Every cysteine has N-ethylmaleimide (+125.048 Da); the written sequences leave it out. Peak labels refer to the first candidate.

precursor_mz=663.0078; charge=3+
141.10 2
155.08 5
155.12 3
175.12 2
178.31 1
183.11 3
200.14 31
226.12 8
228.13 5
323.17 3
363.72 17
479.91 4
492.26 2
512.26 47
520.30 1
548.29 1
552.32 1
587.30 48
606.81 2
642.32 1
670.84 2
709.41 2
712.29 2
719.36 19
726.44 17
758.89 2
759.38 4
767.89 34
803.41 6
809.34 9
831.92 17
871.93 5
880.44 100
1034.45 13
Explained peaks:
155.08 int PG
175.12 y1
200.14 a2
226.12 int PGA
228.13 b2
323.17 int PGAP
363.72 y6++
552.32 int PLANR
587.30 y18+++
606.81 y11++
642.32 y12++
670.84 y13++
709.41 y6-NH3
719.36 y14++
726.44 y6
758.89 y15-H2O++
759.38 y15-NH3++
767.89 y15++
803.41 y16++
831.92 y17++
871.93 y18-NH3++
880.44 y18++
Plausible peptides:
  NIPGAPPGAGQGEDPLANRR	almost certain, 99%
PTMs: none
Molecular formula: C83H135N29O28
Monoisotopic mass: 1986.0031 Da
Bonds covered: 10 of 19
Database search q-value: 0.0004
Residues the ladder does not order: N1-I2, G10-D14, P15-R19

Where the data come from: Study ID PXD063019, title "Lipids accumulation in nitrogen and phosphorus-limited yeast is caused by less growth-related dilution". The study covers Yarrowia lipolytica and Rhodotorula toruloides. Sample details: strain: IFO0880; material: cells; method: label-free data-dependent acquisition, Orbitrap Fusion Lumos. Protease: trypsin. Method used for fragmentation: HCD.